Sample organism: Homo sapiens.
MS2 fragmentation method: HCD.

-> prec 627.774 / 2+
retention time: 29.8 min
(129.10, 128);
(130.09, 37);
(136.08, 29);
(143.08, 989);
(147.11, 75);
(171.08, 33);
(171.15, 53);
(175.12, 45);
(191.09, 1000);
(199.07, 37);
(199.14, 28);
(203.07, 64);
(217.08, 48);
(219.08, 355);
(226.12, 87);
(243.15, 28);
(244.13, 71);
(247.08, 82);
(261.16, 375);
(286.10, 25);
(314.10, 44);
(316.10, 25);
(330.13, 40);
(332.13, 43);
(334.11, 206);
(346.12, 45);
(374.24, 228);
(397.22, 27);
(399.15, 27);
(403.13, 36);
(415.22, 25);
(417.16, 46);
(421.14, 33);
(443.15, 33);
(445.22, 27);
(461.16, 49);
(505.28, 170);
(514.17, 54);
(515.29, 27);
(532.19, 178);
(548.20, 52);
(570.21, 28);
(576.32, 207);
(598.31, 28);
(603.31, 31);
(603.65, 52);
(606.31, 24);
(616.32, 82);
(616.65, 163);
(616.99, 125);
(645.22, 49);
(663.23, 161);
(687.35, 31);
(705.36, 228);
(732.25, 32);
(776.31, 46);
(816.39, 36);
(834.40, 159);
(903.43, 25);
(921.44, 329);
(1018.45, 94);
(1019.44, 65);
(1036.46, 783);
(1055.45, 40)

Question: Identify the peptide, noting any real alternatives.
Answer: SMDSEEAMINK (firm)

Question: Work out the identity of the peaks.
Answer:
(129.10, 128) y1-H2O+;
(130.09, 37) y1-NH3+;
(136.08, 29) none;
(143.08, 989) none;
(147.11, 75) y1+;
(171.08, 33) none;
(171.15, 53) none;
(175.12, 45) none;
(191.09, 1000) a2+;
(199.07, 37) internal-SE-H2O;
(199.14, 28) none;
(203.07, 64) internal-DS;
(217.08, 48) internal-SE;
(219.08, 355) b2+;
(226.12, 87) none;
(243.15, 28) y2-H2O+;
(244.13, 71) y2-NH3+;
(247.08, 82) internal-MD;
(261.16, 375) y2+;
(286.10, 25) none;
(314.10, 44) none;
(316.10, 25) b3-H2O+;
(330.13, 40) internal-EEA;
(332.13, 43) none;
(334.11, 206) b3+;
(346.12, 45) internal-SEE;
(374.24, 228) y3+;
(397.22, 27) none;
(399.15, 27) none;
(403.13, 36) b4-H2O+;
(415.22, 25) none;
(417.16, 46) internal-SEEA;
(421.14, 33) b4+;
(443.15, 33) none;
(445.22, 27) internal-EAMI;
(461.16, 49) none;
(505.28, 170) y4+;
(514.17, 54) none;
(515.29, 27) none;
(532.19, 178) none;
(548.20, 52) none;
(570.21, 28) none;
(576.32, 207) y5+;
(598.31, 28) none;
(603.31, 31) none;
(603.65, 52) none;
(606.31, 24) none;
(616.32, 82) none;
(616.65, 163) none;
(616.99, 125) none;
(645.22, 49) none;
(663.23, 161) none;
(687.35, 31) y6-H2O+;
(705.36, 228) y6+;
(732.25, 32) b7-H2O+;
(776.31, 46) none;
(816.39, 36) y7-H2O+;
(834.40, 159) y7+;
(903.43, 25) y8-H2O+;
(921.44, 329) y8+;
(1018.45, 94) y9-H2O+;
(1019.44, 65) y9-NH3+;
(1036.46, 783) y9+;
(1055.45, 40) none